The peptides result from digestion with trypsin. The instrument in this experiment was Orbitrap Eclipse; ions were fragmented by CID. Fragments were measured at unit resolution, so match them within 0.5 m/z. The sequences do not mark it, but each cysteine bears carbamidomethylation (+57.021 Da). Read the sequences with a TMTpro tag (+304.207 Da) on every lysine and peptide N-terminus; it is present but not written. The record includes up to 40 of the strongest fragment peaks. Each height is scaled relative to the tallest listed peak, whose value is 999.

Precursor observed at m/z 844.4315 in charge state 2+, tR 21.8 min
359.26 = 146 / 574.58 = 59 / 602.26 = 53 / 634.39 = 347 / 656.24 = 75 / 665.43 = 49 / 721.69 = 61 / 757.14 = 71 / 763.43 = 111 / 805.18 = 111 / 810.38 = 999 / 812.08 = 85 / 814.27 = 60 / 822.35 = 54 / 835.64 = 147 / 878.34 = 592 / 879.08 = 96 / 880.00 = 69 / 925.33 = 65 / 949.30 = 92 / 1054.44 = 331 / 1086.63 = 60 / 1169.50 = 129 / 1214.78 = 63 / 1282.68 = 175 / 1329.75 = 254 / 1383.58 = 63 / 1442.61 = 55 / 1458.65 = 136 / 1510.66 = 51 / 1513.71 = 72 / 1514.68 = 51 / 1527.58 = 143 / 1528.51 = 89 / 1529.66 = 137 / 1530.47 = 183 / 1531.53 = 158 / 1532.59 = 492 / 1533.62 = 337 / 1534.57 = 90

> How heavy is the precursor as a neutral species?
1686.848 Da [(m/z − 1.00728) × 2].

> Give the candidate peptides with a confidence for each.
TLDEDAHQDIAR
Conf.: high

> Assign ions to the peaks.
[(359.26, "y3"), (602.26, "y5"), (634.39, "b3"), (665.43, "b9++"), (763.43, "b4"), (810.38, "y7"), (835.64, "parent-H2O++"), (878.34, "b5"), (925.33, "y8"), (1054.44, "y9"), (1086.63, "b7"), (1169.50, "y10"), (1214.78, "b8"), (1282.68, "y11"), (1329.75, "b9"), (1442.61, "b10"), (1513.71, "b11"), (1514.68, "b11 iso1")]

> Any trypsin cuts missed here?
Missed sites: 0.